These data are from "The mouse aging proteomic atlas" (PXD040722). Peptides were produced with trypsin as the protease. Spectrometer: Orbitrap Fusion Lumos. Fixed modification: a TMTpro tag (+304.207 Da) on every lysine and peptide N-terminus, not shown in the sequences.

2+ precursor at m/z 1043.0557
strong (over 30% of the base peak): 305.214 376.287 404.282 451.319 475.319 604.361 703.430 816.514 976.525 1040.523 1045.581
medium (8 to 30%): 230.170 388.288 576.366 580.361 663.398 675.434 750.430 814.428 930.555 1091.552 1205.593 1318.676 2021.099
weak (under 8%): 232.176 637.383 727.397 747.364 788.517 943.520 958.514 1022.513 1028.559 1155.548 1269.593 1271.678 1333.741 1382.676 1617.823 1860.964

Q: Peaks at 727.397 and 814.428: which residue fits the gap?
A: The gap is 87.031, which matches serine (S), residue mass 87.032.

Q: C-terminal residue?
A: K, that is, lysine.

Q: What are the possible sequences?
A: VAEVLNDPESM(+15.99)EK
Reliability: 99%

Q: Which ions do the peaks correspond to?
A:
y1: 451.319
y2: 580.361
y3: 727.397
y4: 814.428
y6: 1040.523
y7: 1155.548
y8: 1269.593
y9: 1382.676
b1: 404.282
b2: 475.319
b3: 604.361
b4: 703.430
b5: 816.514
b6: 930.555
b7: 1045.581
b9: 1271.678
y3-CH4SO: 663.398
y4-CH4SO: 750.430
y6-CH4SO: 976.525
y6-H2O: 1022.513
y7-CH4SO: 1091.552
y8-CH4SO: 1205.593
y9-CH4SO: 1318.676
y12-CH4SO: 1617.823
b7-NH3: 1028.559
a1: 376.287
a3: 576.366
a4: 675.434
a5: 788.517
tag ion: 305.214